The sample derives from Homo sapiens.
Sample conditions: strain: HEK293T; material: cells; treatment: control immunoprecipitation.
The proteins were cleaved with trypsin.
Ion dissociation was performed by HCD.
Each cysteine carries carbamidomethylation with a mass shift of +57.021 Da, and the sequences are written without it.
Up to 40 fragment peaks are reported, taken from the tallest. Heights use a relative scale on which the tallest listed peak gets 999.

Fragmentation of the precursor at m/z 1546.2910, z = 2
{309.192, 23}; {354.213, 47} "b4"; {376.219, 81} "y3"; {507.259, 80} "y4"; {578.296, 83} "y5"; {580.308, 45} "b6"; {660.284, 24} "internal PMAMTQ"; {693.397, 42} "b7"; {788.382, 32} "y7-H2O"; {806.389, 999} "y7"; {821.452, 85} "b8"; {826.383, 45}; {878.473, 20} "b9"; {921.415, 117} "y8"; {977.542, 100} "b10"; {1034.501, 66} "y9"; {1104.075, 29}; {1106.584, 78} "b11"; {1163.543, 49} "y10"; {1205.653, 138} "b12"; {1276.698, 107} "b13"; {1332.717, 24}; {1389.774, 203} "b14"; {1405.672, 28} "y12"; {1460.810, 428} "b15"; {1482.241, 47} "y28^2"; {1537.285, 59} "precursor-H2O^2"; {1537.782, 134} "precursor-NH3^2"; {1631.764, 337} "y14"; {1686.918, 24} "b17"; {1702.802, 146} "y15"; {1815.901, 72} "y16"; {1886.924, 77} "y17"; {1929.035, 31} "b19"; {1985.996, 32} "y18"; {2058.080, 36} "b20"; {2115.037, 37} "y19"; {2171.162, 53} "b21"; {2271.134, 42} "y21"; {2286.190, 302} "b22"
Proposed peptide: KGPAPELQGVEVALAPEELELDPMAMTQK [99%]
Formula: C135H223N33O45S2
Intensity explained: 97%
Bond coverage: 20 of 28
From protein: Splicing factor 3B subunit 2 (SF3B2, Q13435)
Residues: 815-843
Protein's organism: Homo sapiens
Neutral mass: 3090.567 Da